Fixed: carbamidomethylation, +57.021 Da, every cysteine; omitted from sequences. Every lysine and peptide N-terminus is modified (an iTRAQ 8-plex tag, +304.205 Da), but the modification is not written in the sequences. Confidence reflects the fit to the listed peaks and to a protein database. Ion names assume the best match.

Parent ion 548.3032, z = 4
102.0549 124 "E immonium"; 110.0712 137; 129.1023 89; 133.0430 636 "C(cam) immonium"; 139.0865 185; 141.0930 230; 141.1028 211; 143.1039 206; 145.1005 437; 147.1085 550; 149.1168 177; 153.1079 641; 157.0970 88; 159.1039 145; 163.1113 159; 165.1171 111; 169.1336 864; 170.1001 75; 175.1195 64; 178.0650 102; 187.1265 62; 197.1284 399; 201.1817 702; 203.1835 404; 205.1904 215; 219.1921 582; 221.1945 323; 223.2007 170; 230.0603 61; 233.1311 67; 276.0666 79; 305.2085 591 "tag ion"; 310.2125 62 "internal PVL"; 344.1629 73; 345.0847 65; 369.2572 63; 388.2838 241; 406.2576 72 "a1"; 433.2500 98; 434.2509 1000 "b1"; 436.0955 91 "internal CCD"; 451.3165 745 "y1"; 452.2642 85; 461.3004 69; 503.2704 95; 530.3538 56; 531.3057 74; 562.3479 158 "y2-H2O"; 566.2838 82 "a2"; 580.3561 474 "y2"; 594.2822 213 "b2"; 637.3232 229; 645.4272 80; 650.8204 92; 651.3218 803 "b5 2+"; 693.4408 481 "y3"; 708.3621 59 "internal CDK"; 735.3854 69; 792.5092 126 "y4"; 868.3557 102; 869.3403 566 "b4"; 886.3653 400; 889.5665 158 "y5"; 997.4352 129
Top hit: ECCDKPVLEK (confidence 0.99)
Mods: only the fixed ones; Formula: C73[13C]21H160N23[15N]3O28S2; Theoretical neutral mass: 2189.1952 Da; Precursor error: -5.3 ppm; Backbone bonds with an ion: 8 of 9; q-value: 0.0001; Order not fixed by the main ion series: C3-D4

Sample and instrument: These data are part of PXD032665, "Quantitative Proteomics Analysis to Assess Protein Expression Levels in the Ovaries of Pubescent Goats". Sample organism: Capra hircus. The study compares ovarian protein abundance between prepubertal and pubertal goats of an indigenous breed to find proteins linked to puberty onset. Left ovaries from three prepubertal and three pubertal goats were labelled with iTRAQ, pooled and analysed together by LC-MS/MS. The sample: strain: Anhui white goat; material: ovary; itraq mix: prepubertal and pubertal ovaries. Digestion: trypsin. Mass spectrometer: Q Exactive HF.